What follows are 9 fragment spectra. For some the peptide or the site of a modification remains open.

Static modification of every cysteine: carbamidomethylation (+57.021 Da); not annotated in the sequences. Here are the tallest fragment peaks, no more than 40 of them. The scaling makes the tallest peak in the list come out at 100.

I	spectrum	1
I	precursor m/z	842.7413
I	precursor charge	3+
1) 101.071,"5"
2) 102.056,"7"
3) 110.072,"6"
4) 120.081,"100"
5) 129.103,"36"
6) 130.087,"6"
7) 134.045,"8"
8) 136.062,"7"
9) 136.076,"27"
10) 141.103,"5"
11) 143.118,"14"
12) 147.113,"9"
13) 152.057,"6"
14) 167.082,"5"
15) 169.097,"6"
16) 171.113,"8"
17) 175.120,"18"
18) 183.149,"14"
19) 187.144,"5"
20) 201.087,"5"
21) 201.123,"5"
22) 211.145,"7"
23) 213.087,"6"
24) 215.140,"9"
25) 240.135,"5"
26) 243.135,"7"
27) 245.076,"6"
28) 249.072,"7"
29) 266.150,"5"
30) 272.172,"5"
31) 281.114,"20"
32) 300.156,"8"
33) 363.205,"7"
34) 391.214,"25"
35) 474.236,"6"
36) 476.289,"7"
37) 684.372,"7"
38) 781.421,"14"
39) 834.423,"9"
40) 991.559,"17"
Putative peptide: S(ph)NSVQSLPS(ph)PPPAIPLPPLPSDR (long shot); SNSVQS(ph)LPS(ph)PPPAIPLPPLPSDR (long shot); SNS(ph)VQSLPS(ph)PPPAIPLPPLPSDR (long shot); S(ph)NSVQS(ph)LPSPPPAIPLPPLPSDR (long shot)
The peaks do not settle the modification site.
Fragment assignments under the best match: [(391.21, "y7++"), (175.12, "y1"), (991.56, "y9"), (781.42, "y7"), (684.37, "y6"), (474.24, "y4"), (101.07, "Q immonium")]

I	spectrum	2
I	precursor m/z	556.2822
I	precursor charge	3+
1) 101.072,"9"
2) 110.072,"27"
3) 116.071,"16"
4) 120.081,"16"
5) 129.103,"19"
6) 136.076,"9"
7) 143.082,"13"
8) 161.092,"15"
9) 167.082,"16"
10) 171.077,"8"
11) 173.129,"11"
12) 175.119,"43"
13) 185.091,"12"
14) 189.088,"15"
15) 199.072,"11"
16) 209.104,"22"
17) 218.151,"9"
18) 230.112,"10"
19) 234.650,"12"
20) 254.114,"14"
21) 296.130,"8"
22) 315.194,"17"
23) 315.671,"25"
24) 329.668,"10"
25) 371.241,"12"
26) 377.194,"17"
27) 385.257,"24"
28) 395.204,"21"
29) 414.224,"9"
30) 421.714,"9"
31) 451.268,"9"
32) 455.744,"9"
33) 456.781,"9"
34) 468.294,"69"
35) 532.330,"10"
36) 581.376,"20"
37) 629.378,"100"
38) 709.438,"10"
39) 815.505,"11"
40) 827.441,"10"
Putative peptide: HASVPS(ph)PTTQLPPVR (very likely); HASVPSPT(ph)TQLPPVR (long shot)
The peaks do not settle the modification site.
Error: +0.5 ppm | Organism: Neurospora crassa | Residues the ladder does not order: H1-A2, S3-V4, P5-T9, P13-V14
Fragment assignments under the best match: [(468.29, "y4"), (175.12, "y1"), (110.07, "H immonium"), (209.10, "b2"), (395.20, "b4"), (581.38, "y5"), (377.19, "b4-H2O"), (234.65, "y4++"), (371.24, "y3"), (329.67, "b7-H3PO4++"), (709.44, "y6"), (451.27, "y4-NH3"), (101.07, "Q immonium")]

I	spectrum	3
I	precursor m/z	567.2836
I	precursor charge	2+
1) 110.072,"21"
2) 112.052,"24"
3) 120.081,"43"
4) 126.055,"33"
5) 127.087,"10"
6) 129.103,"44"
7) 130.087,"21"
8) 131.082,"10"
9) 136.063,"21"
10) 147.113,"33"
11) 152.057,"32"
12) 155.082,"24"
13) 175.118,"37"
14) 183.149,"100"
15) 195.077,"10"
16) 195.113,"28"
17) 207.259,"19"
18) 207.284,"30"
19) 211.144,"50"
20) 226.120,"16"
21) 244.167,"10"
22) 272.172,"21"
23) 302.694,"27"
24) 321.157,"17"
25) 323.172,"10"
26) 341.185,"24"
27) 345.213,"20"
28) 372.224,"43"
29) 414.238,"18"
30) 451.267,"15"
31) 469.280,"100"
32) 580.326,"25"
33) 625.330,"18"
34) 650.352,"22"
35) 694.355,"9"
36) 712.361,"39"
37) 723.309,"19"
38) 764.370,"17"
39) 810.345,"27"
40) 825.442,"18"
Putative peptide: IPISPNS(ph)PTK (near certain)
Error: -0.3 ppm | Organism: Neurospora crassa | Residues the ladder does not order: I1-P2, P5-S7, P8-T9
Fragment assignments: [(183.15, "a2"), (211.14, "b2"), (129.10, "y1-H2O"), (712.36, "y7-H3PO4"), (147.11, "y1"), (810.35, "y7"), (130.09, "y1-NH3"), (345.21, "y3"), (723.31, "y6"), (625.33, "y6-H3PO4"), (825.44, "y8-H3PO4"), (414.24, "y4-H3PO4")]

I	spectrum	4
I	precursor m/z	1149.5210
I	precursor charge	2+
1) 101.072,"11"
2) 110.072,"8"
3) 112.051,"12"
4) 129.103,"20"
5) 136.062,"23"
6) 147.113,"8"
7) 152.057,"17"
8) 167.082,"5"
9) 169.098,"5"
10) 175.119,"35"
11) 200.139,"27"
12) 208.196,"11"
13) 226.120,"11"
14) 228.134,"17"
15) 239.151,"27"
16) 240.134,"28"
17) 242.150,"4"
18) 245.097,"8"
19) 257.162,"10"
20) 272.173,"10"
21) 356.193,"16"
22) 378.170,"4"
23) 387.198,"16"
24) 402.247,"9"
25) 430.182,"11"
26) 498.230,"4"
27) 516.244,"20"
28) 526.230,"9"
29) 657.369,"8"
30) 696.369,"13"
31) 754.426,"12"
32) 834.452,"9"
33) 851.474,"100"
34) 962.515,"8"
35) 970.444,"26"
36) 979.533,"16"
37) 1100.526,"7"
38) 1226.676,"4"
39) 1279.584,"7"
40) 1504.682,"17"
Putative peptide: NIQKPDPQPET(ph)PIEDEPDR (very likely)
Error: +2.7 ppm | Organism: Neurospora crassa | Residues the ladder does not order: N1-I2, K4-D6, P7-T11, P12-D15, P17-D18
Fragment assignments: [(175.12, "y1"), (200.14, "a2"), (970.44, "y8"), (516.24, "y4"), (228.13, "b2"), (1504.68, "y13-H3PO4"), (387.20, "y3"), (356.19, "b3"), (696.37, "b6"), (101.07, "Q immonium"), (1279.58, "y11-H3PO4"), (1100.53, "prec-H3PO4++"), (498.23, "y4-H2O")]

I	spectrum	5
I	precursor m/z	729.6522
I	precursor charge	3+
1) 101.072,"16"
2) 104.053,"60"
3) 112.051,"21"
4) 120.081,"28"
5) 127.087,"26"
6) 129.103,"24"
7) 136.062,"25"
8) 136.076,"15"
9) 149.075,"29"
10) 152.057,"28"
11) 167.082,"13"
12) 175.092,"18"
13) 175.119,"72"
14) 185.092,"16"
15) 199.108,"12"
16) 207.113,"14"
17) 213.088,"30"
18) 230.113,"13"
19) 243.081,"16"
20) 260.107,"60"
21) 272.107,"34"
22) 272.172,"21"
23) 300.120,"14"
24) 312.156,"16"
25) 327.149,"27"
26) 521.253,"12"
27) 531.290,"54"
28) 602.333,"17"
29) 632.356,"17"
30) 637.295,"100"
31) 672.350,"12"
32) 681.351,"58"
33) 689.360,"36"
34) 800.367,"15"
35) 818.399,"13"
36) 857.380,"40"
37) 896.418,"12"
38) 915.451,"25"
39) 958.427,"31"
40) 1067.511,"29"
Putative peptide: MQFASPDVQTS(ph)PESAPATSR (toss-up); MQFAS(ph)PDVQTSPESAPATSR (long shot); MQFASPDVQT(ph)SPESAPATSR (long shot)
The peaks do not settle the modification site.
Organism: Neurospora crassa
Fragment assignments under the best match: [(175.12, "y1"), (104.05, "M immonium"), (260.11, "b2"), (531.29, "y5"), (689.36, "y7"), (120.08, "F immonium"), (915.45, "y9"), (602.33, "y6"), (243.08, "b2-NH3"), (101.07, "Q immonium"), (312.16, "internal PDV"), (300.12, "internal SPD"), (818.40, "y8")]

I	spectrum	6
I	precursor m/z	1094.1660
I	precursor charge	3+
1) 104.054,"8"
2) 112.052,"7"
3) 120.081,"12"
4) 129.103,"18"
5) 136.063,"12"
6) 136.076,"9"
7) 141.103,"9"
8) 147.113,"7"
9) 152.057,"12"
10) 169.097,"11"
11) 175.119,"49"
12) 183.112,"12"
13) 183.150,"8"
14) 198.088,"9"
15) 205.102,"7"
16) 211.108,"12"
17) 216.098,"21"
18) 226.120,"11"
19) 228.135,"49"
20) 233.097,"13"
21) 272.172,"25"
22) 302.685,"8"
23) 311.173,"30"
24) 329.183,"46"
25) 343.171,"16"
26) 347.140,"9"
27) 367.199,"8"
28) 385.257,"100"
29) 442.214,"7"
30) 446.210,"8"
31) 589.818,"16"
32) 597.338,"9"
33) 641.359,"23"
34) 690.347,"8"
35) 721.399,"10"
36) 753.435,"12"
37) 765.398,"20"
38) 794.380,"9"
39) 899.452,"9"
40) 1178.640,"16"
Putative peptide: INTMVDSDAQVLAGAS(ph)PGNT(ph)PVNDRPDPLR (likely); INTMVDS(ph)DAQVLAGASPGNT(ph)PVNDRPDPLR (long shot)
The peaks do not settle the modification site.
Organism: Neurospora crassa
Fragment assignments under the best match: [(385.26, "y3"), (228.14, "b2"), (175.12, "y1"), (329.18, "b3"), (311.17, "b3-H2O"), (216.10, "internal NT"), (765.40, "y14-H3PO4++"), (589.82, "y10++"), (1178.64, "y10"), (233.10, "internal TM"), (753.44, "y6"), (211.11, "b2-NH3"), (597.34, "y5"), (347.14, "internal NTM"), (198.09, "internal NT-H2O"), (104.05, "M immonium"), (446.21, "internal NTMV"), (442.21, "b4-H2O"), (205.10, "internal TM-CO")]

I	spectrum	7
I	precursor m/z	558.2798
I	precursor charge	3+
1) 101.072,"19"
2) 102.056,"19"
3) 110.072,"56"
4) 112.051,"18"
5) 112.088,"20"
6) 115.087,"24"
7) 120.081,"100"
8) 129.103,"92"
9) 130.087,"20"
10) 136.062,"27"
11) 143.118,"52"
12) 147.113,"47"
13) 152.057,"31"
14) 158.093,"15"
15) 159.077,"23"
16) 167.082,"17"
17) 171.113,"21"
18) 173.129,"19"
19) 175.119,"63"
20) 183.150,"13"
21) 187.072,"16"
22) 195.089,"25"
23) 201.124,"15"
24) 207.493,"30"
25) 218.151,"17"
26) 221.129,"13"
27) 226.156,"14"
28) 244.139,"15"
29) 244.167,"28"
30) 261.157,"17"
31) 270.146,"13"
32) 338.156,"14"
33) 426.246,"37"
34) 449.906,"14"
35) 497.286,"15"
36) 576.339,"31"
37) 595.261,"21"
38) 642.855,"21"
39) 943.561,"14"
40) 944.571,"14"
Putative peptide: RSS(ph)IASQSSLASSLAK (likely); RS(ph)SIASQSSLASSLAK (long shot)
The peaks do not settle the modification site.
Organism: Neurospora crassa
Fragment assignments under the best match: [(129.10, "y1-H2O"), (147.11, "y1"), (426.25, "b4-H3PO4"), (576.34, "y6"), (595.26, "b5"), (130.09, "y1-NH3"), (112.09, "R-NH3 immonium"), (101.07, "Q immonium"), (218.15, "y2"), (201.12, "y2-NH3"), (497.29, "b5-H3PO4"), (244.14, "b2")]

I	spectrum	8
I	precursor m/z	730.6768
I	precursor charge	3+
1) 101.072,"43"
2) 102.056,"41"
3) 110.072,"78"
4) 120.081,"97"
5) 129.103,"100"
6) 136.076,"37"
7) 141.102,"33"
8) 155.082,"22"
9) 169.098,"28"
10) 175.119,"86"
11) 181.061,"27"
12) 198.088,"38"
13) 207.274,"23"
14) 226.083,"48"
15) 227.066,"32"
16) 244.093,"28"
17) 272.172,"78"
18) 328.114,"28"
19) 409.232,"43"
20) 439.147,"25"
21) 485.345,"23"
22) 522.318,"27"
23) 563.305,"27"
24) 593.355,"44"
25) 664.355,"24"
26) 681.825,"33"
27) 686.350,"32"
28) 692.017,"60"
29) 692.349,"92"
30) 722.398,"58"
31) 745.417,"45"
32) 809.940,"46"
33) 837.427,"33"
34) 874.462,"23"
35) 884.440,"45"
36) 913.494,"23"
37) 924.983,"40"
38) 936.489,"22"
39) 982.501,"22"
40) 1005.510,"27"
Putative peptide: QDTEETVRKS(ph)VDEALHPR (very likely); QDTEET(ph)VRKSVDEALHPR (long shot)
The peaks do not settle the modification site.
Error: -1.3 ppm | Organism: Neurospora crassa | Residues the ladder does not order: Q1-D2, T3-S10
Fragment assignments under the best match: [(175.12, "y1"), (110.07, "H immonium"), (272.17, "y2"), (722.40, "y6"), (226.08, "b2-H2O"), (809.94, "y14-H3PO4++"), (745.42, "y13-H3PO4++"), (593.36, "y5"), (101.07, "a1"), (409.23, "y3"), (102.06, "E immonium"), (924.98, "y16-H3PO4++"), (837.43, "y7"), (227.07, "b2-NH3"), (328.11, "b3-NH3"), (244.09, "b2"), (1005.51, "y9-H3PO4"), (522.32, "y4"), (874.46, "y15-H3PO4++"), (982.50, "y17-H3PO4++"), (936.49, "y8")]

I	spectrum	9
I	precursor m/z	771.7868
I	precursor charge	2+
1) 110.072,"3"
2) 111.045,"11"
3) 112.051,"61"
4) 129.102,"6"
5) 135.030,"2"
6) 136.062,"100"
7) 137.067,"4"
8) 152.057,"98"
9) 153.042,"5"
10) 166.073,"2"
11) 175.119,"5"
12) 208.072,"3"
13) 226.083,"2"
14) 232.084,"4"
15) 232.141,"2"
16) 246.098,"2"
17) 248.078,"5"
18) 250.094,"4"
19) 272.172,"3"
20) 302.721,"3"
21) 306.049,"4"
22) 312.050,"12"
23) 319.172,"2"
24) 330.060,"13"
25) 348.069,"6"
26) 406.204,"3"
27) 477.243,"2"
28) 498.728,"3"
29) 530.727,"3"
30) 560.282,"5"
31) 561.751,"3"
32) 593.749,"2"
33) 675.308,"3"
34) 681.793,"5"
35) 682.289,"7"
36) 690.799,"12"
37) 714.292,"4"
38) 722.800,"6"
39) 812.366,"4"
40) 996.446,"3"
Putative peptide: SGNGS(ph)PSHDM(ox)ASSGR (very likely)
Error: +1.6 ppm | Organism: Neurospora crassa | Residues the ladder does not order: S1-S5, P6-M10
Fragment assignments: [(722.80, "prec-H3PO4++"), (175.12, "y1"), (560.28, "y6-CH4SO"), (812.37, "y8-CH4SO"), (406.20, "y4"), (110.07, "H immonium"), (675.31, "y7-CH4SO"), (996.45, "y10-CH4SO"), (498.73, "y10-CH4SO++"), (530.73, "y10++"), (593.75, "y12-H3PO4++"), (319.17, "y3"), (477.24, "y5"), (232.14, "y2")]

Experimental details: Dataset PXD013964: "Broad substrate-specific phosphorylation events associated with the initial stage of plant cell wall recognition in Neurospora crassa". The sample material stems from Neurospora crassa. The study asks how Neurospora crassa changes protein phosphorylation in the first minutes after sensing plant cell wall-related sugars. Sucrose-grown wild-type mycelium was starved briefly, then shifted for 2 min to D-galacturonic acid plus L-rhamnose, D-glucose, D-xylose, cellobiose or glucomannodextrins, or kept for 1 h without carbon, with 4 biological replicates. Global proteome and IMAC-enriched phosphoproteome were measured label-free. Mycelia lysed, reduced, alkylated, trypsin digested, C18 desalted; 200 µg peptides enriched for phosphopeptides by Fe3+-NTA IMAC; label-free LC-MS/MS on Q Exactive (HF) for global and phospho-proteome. Protease used: trypsin.